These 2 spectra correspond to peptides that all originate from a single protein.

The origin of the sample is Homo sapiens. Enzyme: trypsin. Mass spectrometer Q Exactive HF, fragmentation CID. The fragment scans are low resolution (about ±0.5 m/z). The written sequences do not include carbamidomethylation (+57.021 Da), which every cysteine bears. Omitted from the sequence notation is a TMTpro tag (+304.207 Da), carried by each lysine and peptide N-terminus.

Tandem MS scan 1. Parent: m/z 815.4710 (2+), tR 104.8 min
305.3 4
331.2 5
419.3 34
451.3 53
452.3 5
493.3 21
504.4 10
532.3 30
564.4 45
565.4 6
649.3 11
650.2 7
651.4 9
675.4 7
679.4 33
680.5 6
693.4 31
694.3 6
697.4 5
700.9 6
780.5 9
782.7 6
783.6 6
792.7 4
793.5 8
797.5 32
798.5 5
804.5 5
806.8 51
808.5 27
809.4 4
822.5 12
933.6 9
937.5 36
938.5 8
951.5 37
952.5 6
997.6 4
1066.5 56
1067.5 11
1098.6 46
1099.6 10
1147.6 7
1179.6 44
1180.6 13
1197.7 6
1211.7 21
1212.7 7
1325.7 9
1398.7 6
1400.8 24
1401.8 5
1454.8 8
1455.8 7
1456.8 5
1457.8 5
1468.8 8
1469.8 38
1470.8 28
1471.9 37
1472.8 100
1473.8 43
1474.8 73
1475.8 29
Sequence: NLFEEELK
Confidence in the match: very strong
Assignments: 1066.5 [b6], 451.3 [y1], 806.8 [prec-H2O++], 1098.6 [y6], 564.4 [y2], 1179.6 [b7], 951.5 [y5], 937.5 [b5], 419.3 [b1], 679.4 [b3], 693.4 [y3], 532.3 [b2], 808.5 [b4], 1211.7 [y7], 1180.6 [b7 13C], 822.5 [y4], 1067.5 [b6 13C], 504.4 [a2], 1099.6 [y6 13C], 651.4 [a3], 933.6 [y5-H2O], 780.5 [a4], 938.5 [b5 13C], 1212.7 [y7 13C], 675.4 [y3-H2O], 952.5 [y5 13C], 565.4 [y2 13C], 680.5 [b3 13C], 694.3 [y3 13C], 804.5 [y4-H2O], 452.3 [y1 13C], 809.4 [b4 13C]

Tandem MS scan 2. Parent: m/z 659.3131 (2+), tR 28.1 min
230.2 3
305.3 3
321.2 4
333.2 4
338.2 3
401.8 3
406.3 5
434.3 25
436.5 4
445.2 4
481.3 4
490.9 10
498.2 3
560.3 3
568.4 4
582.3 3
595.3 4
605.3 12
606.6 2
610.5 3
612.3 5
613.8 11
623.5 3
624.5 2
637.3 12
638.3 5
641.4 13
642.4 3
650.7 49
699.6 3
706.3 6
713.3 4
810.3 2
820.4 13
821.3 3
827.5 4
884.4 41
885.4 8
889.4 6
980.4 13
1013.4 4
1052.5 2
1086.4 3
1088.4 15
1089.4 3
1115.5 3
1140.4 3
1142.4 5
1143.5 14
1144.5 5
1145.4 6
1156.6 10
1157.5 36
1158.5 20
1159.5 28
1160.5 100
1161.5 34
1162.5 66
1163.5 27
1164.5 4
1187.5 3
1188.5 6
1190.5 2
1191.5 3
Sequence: EGNTNCYR
Confidence in the match: very strong
Assignments: 650.7 [prec-H2O++], 884.4 [y7], 434.3 [b1], 1143.5 [b7], 820.4 [b5], 980.4 [b6], 605.3 [b3], 885.4 [y7 13C], 706.3 [b4], 406.3 [a1], 1144.5 [b7 13C], 612.3 [y4], 321.2 [y2-NH3], 595.3 [y4-NH3], 713.3 [y5], 827.5 [y6], 498.2 [y3], 338.2 [y2], 1115.5 [a7], 821.3 [b5 13C], 810.3 [y6-NH3]

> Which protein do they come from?
Hyaluronan mediated motility receptor (HMMR, O75330).

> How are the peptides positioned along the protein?
NLFEEELK (372-379), EGNTNCYR (707-714).

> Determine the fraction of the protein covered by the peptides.
2%, that is 16 of 724 residues.